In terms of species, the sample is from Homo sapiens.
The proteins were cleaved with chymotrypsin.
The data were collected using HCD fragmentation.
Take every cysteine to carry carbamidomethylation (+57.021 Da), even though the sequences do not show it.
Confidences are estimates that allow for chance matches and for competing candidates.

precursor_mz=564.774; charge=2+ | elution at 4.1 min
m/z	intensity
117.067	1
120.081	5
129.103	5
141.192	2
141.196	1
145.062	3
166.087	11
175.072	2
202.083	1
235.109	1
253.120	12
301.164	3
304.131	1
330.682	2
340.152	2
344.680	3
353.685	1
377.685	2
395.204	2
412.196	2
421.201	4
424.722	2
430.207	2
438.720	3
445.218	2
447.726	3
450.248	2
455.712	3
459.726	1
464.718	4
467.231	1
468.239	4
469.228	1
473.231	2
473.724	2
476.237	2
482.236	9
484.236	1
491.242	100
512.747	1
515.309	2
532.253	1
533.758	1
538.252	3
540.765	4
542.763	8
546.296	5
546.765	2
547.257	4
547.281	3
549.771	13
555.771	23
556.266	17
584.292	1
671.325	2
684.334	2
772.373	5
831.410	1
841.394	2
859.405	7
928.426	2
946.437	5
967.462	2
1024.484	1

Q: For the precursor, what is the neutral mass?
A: First m/z − 1.00728, then × 2: 1127.533 Da.

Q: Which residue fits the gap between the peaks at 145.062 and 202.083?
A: Spacing 57.021 -> glycine (G), residue mass 57.021.

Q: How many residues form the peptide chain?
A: 11 residues in total.

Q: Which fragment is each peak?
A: 166.087 = y1 | 253.120 = y2 | 340.152 = y3 | 684.334 = y6 | 145.062 = b2 | 202.083 = b3 | 445.218 = b5 | 301.164 = b6++ | 344.680 = b7++ | 395.204 = b8++ | 438.720 = b9++ | 482.236 = b10++ | 235.109 = y2-H2O | 967.462 = y9-NH3 | 484.236 = y9-NH3++ | 1024.484 = y10-NH3 | 512.747 = y10-NH3++ | 584.292 = b6-NH3 | 671.325 = b7-NH3 | 772.373 = b8-NH3 | 859.405 = b9-NH3 | 430.207 = b9-NH3++ | 946.437 = b10-NH3 | 473.231 = b10-H2O++ | 473.724 = b10-NH3++ | 117.067 = a2 | 555.771 = p-H2O++ | 556.266 = p-NH3++ | 175.072 = internal-SS | 120.081 = imm F

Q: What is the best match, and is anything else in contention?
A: SGGSRRSTSSF
P(correct): 0.99
Alternatives: none close

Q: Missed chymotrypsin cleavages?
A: Zero missed sites.

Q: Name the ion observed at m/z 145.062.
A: mz=145.062; ion=b2; description=the first 2 residues (SG), charge 1+